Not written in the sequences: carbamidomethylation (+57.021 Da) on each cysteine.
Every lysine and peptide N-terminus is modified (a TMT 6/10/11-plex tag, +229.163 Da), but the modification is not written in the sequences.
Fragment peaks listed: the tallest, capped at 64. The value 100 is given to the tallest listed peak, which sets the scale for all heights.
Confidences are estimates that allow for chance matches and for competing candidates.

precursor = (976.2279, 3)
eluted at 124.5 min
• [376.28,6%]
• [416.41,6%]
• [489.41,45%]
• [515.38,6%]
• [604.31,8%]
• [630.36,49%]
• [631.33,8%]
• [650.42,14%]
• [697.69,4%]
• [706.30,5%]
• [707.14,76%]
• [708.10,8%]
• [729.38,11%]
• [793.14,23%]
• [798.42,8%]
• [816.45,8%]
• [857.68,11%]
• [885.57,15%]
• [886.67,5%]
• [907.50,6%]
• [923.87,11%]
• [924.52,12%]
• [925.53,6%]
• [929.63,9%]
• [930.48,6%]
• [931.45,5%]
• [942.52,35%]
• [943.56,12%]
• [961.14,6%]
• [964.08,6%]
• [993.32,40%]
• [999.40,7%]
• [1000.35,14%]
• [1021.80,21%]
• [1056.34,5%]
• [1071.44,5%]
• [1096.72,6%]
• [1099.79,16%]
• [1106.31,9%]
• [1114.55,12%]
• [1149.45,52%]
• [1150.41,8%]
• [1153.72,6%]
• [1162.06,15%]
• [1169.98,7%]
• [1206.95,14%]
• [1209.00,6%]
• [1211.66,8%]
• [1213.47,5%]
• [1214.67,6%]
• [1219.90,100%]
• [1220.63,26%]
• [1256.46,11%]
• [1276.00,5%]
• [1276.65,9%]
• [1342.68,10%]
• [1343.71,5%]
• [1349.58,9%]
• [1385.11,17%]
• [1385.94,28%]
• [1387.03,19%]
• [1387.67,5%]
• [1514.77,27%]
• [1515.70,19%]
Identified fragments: y1 = 376.28 | y2 = 489.41 | b3 = 515.38 | y3 = 604.31 | b4 = 630.36 | b4 isotope = 631.33 | y8^2+ = 650.42 | y9^2+ = 707.14 | b5 = 729.38 | y11^2+ = 793.14 | b6-H2O = 798.42 | b6 = 816.45 | y12^2+ = 857.68 | y6 = 885.57 | y6 isotope = 886.67 | y7-H2O = 924.52 | b7 = 929.63 | b7 isotope = 930.48 | y7 = 942.52 | y7 isotope = 943.56 | y14^2+ = 964.08 | b15^2+ = 993.32 | b16^2+ = 1021.80 | y16^2+ = 1056.34 | y17^2+ = 1099.79 | b9 = 1114.55 | y18^2+ = 1149.45 | b19^2+ = 1162.06 | y19^2+ = 1206.95 | b20^2+ = 1219.90 | y20^2+ = 1256.46 | b21^2+ = 1276.65 | b11 = 1342.68 | b11 isotope = 1343.71 | b13 = 1514.77 | b13 isotope = 1515.70
Likeliest peptide: GEVDVSLANVEGDLKGPALDIK, 99%
Calculated monoisotopic mass: 2925.6631 Da
Precursor error: -0.4 ppm
Intensity explained: 74%
Cleavages seen: 17 of 21
Protein: Neuroblast differentiation-associated protein AHNAK (AHNAK, Q09666)
Neutral mass: 2925.662 Da
Order not fixed by the main ion series: G1-E2, G12-D13, P17-L19

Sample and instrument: Source organism: Homo sapiens. Sample details: fraction: 2. Enzyme used for proteolysis: trypsin. Run on Orbitrap Fusion Lumos, fragmented with CID. The fragment scans are low resolution (about ±0.5 m/z).